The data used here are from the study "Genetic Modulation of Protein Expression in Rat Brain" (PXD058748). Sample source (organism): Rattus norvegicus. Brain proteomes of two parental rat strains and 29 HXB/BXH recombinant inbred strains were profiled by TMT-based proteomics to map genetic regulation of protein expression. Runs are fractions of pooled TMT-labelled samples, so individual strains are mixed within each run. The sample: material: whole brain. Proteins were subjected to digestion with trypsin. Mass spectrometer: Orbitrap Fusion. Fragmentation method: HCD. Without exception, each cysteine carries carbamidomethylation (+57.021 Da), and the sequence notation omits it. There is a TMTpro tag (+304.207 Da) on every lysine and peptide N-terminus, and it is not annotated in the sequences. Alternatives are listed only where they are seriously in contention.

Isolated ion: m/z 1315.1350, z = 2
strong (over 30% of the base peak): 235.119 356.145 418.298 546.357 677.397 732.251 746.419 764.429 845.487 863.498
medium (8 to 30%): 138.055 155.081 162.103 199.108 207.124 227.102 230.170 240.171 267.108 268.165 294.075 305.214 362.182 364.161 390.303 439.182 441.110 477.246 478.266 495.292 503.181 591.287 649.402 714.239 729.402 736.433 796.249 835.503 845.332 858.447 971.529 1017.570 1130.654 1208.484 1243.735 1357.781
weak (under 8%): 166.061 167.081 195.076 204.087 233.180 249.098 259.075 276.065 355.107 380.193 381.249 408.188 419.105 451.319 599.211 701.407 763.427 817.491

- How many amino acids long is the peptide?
  It contains 20 residues.

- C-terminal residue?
  D = aspartate.

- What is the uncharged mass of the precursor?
  2628.255 Da, which is the difference m/z − 1.00728 multiplied by 2.

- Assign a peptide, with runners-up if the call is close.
  LQMSVPGILNPHEIPEEM(ox)CD
Est. probability: 99%

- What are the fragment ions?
  155.081 = int. PG | 199.108 = int. PE-CO | 207.124 = int. PH-CO | 227.102 = int. PE | 235.119 = int. PH | 249.098 = int. HE-H2O | 267.108 = int. HE | 268.165 = int. PGI | 276.065 = y2-H2O | 294.075 = y2 | 305.214 = intact tag | 356.145 = int. PEE | 362.182 = int. HEI-H2O | 364.161 = int. PHE | 380.193 = int. HEI | 381.249 = int. PGIL | 390.303 = a1 | 418.298 = b1 | 441.110 = y3 | 477.246 = int. PHEI | 495.292 = int. PGILN | 503.181 = int. PEEM(ox) | 546.357 = b2 | 649.402 = a3 | 677.397 = b3 | 732.251 = y6-CH4SO | 736.433 = a4 | 746.419 = b4-H2O | 764.429 = b4 | 796.249 = y6 | 835.503 = a5 | 845.332 = y7-CH4SO | 845.487 = b5-H2O | 863.498 = b5 | 1017.570 = b7 | 1130.654 = b8 | 1208.484 = y10-CH4SO | 1243.735 = b9 | 1357.781 = b10

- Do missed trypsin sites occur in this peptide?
  No, none.

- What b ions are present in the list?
  b1, b2, b3, b4, b5, b7, b8, b9 and b10.

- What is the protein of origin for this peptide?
  Exportin-1 (Xpo1, Q80U96), residues 1052 to 1071; it is shared, with other genes numbering 1.